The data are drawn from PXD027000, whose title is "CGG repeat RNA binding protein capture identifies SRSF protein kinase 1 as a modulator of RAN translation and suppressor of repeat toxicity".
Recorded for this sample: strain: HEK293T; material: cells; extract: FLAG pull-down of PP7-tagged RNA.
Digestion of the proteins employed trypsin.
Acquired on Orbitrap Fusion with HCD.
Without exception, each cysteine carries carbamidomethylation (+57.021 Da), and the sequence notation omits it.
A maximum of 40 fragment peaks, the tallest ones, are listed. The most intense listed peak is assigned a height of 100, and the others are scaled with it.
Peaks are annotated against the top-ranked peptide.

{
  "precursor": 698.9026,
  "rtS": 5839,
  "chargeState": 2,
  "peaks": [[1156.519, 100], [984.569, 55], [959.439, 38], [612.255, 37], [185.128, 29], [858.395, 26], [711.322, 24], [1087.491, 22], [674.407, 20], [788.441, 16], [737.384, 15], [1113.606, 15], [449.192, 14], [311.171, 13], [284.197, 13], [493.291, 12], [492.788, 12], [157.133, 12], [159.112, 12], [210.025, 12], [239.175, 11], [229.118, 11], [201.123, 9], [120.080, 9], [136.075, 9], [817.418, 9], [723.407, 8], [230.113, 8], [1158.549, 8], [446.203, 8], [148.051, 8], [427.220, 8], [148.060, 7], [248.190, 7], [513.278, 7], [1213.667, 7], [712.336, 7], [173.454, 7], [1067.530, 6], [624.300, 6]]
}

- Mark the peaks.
  m/z 248.190: y2
m/z 674.407: y6
m/z 788.441: y7
m/z 984.569: y9
m/z 492.788: y9^2+
m/z 1113.606: y10
m/z 185.128: b2
m/z 284.197: b3
m/z 723.407: b7
m/z 157.133: a2
m/z 311.171: int. PVN
m/z 427.220: int. PSEL
m/z 624.300: int. PVNPSE
m/z 493.291: y9^2+ iso1

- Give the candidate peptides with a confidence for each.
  {"IAVEPVNPSELPK(+4)": "99%"}